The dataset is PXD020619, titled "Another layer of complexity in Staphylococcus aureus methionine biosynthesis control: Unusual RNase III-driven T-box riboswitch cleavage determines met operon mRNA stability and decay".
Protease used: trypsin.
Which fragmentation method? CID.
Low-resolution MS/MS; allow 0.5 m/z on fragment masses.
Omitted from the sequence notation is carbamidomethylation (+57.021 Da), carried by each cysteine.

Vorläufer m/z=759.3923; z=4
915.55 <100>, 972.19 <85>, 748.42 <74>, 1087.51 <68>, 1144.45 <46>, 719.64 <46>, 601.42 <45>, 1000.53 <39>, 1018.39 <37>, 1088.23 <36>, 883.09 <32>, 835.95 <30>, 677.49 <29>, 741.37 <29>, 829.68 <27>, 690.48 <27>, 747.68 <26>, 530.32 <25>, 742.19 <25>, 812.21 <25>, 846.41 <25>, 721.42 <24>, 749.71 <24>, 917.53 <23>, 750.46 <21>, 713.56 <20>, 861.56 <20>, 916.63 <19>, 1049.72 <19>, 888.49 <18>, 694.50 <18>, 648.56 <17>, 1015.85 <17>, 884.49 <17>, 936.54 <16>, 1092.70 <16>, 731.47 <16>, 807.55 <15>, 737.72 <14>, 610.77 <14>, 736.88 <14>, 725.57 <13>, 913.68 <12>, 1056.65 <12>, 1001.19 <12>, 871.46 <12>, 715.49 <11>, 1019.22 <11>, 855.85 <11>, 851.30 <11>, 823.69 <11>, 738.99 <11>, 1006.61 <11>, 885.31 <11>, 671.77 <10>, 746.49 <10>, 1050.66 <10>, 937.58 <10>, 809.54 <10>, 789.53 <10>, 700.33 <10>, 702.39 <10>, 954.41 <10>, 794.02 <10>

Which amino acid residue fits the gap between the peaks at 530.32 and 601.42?
The step is 71.10; alanine (A) has residue mass 71.04 and matches it.

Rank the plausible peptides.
{"IVEEK[+8.0142]DATQAEK[+8.0142]DINEISSGIFAFNNK[+8.0142]": "99%"}

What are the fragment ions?
530.32: y4+
601.42: y5+
748.42: y6+
861.56: y7+
1092.70: y10+
737.72: b13++
794.02: b14++
851.30: b15++
915.55: b16++
972.19: b17++
1015.85: b18++
1087.51: b20++
1144.45: b21++
835.95: b23+++

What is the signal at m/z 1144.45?
At m/z 1144.45 the ion is b21++, which denotes the first 21 residues (IVEEKDATQAEKDINEISSGI), charge 2+.